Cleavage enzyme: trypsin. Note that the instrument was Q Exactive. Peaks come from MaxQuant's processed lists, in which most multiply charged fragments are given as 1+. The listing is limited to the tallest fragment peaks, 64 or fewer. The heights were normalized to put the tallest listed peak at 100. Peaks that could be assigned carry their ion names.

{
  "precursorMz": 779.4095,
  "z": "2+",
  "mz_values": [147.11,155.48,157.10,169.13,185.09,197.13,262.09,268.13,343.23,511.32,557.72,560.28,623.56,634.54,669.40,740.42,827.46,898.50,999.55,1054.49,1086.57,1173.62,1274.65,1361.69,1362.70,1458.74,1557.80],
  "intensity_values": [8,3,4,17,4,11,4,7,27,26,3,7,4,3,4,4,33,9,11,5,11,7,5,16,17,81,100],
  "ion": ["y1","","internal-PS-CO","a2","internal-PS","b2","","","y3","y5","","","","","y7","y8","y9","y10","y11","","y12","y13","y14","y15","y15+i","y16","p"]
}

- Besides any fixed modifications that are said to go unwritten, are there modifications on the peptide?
  No modification to report.

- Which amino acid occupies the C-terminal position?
  K (lysine).

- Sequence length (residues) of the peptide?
  17 residues in total.

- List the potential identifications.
  1) VPSTSSTASASAPAPVK, probability 0.99

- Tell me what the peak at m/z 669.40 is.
  Peak at m/z 669.40, assigned y7: the last 7 residues (SAPAPVK), charge 1+.